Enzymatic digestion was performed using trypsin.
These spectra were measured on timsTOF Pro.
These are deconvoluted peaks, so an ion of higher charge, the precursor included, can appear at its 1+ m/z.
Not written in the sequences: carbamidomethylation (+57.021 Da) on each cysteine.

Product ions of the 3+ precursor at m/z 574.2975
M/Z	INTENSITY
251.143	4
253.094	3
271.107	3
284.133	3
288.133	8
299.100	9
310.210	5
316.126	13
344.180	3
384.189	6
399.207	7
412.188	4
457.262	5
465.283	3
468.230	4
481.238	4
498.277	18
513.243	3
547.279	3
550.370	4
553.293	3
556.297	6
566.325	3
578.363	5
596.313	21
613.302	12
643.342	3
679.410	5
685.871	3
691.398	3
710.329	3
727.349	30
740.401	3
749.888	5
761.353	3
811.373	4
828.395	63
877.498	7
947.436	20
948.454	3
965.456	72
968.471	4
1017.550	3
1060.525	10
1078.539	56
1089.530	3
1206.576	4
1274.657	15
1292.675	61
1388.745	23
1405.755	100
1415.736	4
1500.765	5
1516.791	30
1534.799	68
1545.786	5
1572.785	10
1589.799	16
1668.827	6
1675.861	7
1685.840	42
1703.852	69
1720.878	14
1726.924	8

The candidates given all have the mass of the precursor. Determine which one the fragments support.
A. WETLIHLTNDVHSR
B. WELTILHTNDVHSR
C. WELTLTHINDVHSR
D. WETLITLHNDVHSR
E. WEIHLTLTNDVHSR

B. Matches (b and y ions) = 11 for A, 13 for B, 11 for C, 10 for D and 9 for E.

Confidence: 0.99
Annotated peaks: 399.207 y3 | 498.277 y4 | 613.302 y5 | 727.349 y6 | 828.395 y7 | 965.456 y8 | 1078.539 y9 | 596.313 y10++ | 1292.675 y11 | 1405.755 y12 | 1534.799 y13 | 316.126 b2 | 643.342 b5 | 710.329 y6-NH3 | 811.373 y7-NH3 | 947.436 y8-H2O | 1060.525 y9-H2O | 1274.657 y11-H2O | 1516.791 y13-H2O | 1206.576 b10-NH3 | 288.133 a2 | 1720.878 precursor | 344.180 internal ELT | 457.262 internal ELTI | 465.283 internal TILH